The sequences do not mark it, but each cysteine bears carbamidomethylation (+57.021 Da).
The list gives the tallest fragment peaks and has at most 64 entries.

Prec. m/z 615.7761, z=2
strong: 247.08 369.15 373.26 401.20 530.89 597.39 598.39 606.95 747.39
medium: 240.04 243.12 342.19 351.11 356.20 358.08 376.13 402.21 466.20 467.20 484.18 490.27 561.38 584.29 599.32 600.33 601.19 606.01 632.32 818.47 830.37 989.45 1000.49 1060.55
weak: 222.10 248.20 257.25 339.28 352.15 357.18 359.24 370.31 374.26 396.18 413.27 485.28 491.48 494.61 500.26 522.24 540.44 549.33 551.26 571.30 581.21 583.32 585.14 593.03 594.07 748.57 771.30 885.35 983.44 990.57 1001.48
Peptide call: MVDNGTPDPER (confidence 98%)
Modifications: none
Chemical formula: C49H79N15O20S
Calculated mass: 1229.5347 Da
Mass error: +2.4 ppm
Explained intensity: 18%
Cleavages seen: 4 of 10
Taxon: Myxococcus xanthus
Interpreted peaks: 401.20 = y3 | 402.21 = y3 13C | 500.26 = b5-NH3 | 601.19 = b6-NH3 | 606.95 = prec-H2O²⁺ | 771.30 = y7 | 830.37 = b8 | 885.35 = y8 | 983.44 = y9-NH3 | 1000.49 = y9 | 1001.48 = y9 13C

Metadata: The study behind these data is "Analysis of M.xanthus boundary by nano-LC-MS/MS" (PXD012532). The sample analysed here came from Myxococcus xanthus DK 1622. The sample: strain: DK1622; material: colony cells from interaction zone; medium: CTT agar (1.5%); pairing: wild type with wild type (non-boundary); genotype: wild type. Digested with trypsin. Spectra were acquired by CID fragmentation; the instrument was LTQ Orbitrap Velos. Expect fragment mass errors of up to 0.5 m/z.